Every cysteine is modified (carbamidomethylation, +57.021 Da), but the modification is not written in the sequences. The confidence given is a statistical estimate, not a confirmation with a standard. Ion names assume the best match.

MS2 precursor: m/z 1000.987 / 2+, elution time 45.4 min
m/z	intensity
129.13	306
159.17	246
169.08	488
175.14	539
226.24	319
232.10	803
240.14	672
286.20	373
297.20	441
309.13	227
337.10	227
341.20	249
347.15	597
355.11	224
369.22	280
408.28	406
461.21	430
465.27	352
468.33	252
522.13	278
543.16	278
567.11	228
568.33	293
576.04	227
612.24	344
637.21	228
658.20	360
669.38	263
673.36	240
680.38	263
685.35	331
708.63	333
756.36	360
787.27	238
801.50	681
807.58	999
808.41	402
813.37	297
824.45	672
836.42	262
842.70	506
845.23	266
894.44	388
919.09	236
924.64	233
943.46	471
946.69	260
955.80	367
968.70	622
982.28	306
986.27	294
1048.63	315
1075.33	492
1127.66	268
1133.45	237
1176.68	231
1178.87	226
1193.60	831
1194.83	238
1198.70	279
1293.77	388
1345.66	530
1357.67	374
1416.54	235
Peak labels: 129.13 [y1-H2O+] | 159.17 [a2+] | 169.08 [b2-H2O+] | 286.20 [b3+] | 468.33 [b5-H2O+] | 673.36 [y13++] | 756.36 [y7+] | 813.37 [b16++] | 1127.66 [y11+] | 1198.70 [y12+] | 1345.66 [y13+] | 1416.54 [y14+]
Best match: GEVLSVAFAGEGQHQDTGAK - good
Mods: none | Formula: C85H133N25O31 | Share of listed intensity explained: 16% | Backbone bonds with an ion: 7 of 19 | Protein: FeS assembly protein SufB (sufB, A0QWZ9)

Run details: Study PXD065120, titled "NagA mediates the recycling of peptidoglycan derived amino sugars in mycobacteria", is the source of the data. Source organism: Mycolicibacterium smegmatis. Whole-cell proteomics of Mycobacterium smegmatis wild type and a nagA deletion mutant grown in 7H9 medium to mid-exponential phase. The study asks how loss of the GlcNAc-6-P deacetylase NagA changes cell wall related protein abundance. Sample details: material: whole cells; medium: Middlebrook 7H9; time: mid-exponential phase (OD600 0.8); genotype: nagA deletion mutant. Proteins were subjected to digestion with trypsin. MS used: Orbitrap Fusion. Fragment m/z values are accurate only to about 0.5.